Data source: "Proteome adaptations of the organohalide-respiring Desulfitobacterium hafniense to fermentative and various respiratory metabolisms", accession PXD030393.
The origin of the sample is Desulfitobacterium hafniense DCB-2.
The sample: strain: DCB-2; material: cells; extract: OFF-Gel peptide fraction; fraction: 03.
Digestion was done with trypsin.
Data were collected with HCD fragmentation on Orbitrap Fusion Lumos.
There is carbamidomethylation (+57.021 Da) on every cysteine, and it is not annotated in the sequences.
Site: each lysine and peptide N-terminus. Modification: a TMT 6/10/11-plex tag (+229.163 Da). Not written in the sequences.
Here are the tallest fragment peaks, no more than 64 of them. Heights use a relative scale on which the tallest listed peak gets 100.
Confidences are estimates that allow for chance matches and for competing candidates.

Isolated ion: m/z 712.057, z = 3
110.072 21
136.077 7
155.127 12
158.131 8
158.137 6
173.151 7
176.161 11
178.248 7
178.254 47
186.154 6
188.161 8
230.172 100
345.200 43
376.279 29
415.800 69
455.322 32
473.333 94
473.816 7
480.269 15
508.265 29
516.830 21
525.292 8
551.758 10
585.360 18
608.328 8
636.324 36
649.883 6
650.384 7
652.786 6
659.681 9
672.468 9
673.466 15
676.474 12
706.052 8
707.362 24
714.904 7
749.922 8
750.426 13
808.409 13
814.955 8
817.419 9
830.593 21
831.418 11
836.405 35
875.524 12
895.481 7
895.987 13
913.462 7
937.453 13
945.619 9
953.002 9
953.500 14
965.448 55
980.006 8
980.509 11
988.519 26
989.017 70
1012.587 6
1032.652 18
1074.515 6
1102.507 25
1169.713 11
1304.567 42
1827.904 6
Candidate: DYQAEEHSDKPK
Chance of being right: 99%
Intensity explained: 71%
Bond coverage: 11 of 11
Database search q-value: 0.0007
Protein: Leucine--tRNA ligase (leuS, B8FUR3)
Species: Desulfitobacterium hafniense
Residues the ladder does not order: none
Fragment annotation:
- 110.072: Imm-H
- 136.077: Imm-Y
- 230.172: cleaved tag
- 345.200: b1
- 376.279: y1
- 415.800: y3²⁺
- 455.322: y2-H2O
- 473.333: y2
- 480.269: a2
- 508.265: b2
- 516.830: y5²⁺
- 551.758: b7²⁺
- 585.360: y6²⁺
- 608.328: a3
- 636.324: b3
- 649.883: y7²⁺
- 650.384: y7²⁺ isotope
- 652.786: b9²⁺
- 706.052: prec-H2O³⁺
- 707.362: b4
- 749.922: y9²⁺
- 750.426: y9²⁺ isotope
- 808.409: a5
- 830.593: y3
- 831.418: b10²⁺
- 836.405: b5
- 895.481: y11²⁺
- 895.987: y11²⁺ isotope
- 937.453: a6
- 945.619: y4
- 965.448: b6
- 1032.652: y5
- 1074.515: a7
- 1102.507: b7
- 1169.713: y6
- 1304.567: b9